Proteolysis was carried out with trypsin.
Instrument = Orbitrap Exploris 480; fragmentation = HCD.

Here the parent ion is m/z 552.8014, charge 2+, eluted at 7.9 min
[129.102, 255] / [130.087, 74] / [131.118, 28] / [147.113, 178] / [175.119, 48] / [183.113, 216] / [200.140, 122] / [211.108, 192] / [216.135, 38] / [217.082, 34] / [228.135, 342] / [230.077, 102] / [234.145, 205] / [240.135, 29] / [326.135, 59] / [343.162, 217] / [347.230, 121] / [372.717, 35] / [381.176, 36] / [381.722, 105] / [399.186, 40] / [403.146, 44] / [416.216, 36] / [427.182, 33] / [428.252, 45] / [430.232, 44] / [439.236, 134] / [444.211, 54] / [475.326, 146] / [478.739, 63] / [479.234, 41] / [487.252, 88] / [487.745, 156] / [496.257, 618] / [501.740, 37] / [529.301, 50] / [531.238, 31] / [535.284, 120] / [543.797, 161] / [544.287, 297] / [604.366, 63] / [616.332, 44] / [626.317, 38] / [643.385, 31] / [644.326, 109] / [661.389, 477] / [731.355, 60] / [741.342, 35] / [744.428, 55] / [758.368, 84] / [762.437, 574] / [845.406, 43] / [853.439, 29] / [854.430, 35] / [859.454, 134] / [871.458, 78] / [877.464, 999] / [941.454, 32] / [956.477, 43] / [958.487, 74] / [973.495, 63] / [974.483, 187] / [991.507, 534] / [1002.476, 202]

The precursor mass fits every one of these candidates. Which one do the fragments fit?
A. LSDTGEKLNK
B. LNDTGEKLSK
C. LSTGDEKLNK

B (LNDTGEKLSK).

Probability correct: 99%
Ion assignments: 147.113 = y1+, 234.145 = y2+, 347.230 = y3+, 475.326 = y4+, 604.366 = y5+, 661.389 = y6+, 762.437 = y7+, 381.722 = y7++, 877.464 = y8+, 439.236 = y8++, 991.507 = y9+, 496.257 = y9++, 228.135 = b2+, 343.162 = b3+, 444.211 = b4+, 758.368 = b7+, 871.458 = b8+, 958.487 = b9+, 129.102 = y1-H2O+, 130.087 = y1-NH3+, 216.135 = y2-H2O+, 643.385 = y6-H2O+, 744.428 = y7-H2O+, 372.717 = y7-H2O++, 859.454 = y8-H2O+, 430.232 = y8-H2O++, 973.495 = y9-H2O+, 974.483 = y9-NH3+, 487.252 = y9-H2O++, 487.745 = y9-NH3++, 211.108 = b2-NH3+, 326.135 = b3-NH3+, 427.182 = b4-NH3+, 741.342 = b7-NH3+, 853.439 = b8-H2O+, 854.430 = b8-NH3+, 941.454 = b9-NH3+, 200.140 = a2+, 416.216 = a4+, 543.797 = precursor-H2O++, 544.287 = precursor-NH3++, 217.082 = internal-DT, 230.077 = internal-ND, 403.146 = internal-DTGE, 428.252 = internal-GEKL